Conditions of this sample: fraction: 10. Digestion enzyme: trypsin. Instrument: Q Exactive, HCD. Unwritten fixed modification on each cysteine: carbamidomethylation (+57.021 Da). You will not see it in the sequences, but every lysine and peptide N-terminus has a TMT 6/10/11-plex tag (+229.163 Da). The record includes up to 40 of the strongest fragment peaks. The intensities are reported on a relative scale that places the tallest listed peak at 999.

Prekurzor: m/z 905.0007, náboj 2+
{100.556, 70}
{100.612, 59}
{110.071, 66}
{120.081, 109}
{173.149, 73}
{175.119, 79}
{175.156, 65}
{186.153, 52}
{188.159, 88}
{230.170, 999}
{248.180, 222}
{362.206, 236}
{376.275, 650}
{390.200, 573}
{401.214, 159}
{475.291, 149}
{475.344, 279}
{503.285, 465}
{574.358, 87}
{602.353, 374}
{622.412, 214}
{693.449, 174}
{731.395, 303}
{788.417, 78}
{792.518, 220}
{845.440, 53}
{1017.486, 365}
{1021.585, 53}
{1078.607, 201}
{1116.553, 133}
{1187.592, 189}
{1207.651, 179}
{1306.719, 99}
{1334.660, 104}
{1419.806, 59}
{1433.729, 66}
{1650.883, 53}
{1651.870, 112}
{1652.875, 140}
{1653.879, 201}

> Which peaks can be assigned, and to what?
whole tag 230.17 | y(1) 376.28 | b(1) 390.20 | b(2) 503.29 | b(3) 602.35 | b(8) 1017.49 | b(4) 731.40 | y(2) 475.34 | a(1) 362.21 | y(5) 792.52 | y(3) 622.41 | y(9) 1078.61 | b(10) 1187.59 | y(10) 1207.65 | y(4) 693.45 | a(2) 475.29 | b(9) 1116.55 | imm(F) 120.08 | b(11) 1334.66 | y(11) 1306.72 | a(3) 574.36 | b(5) 788.42 | b(12) 1433.73 | y(12) 1419.81 | b(6) 845.44 | y(8) 1021.59

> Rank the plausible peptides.
CLVEGGGDVAFVK
Conf.: almost certain

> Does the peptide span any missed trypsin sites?
None.

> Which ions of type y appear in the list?
y1, y2, y3, y4, y5, y8, y9, y10, y11 and y12.

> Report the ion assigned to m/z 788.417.
The peak at m/z 788.417 is the ion b(5), which here means the first 5 residues (CLVEG), charge 1+.

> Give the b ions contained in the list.
b1, b2, b3, b4, b5, b6, b8, b9, b10, b11 and b12.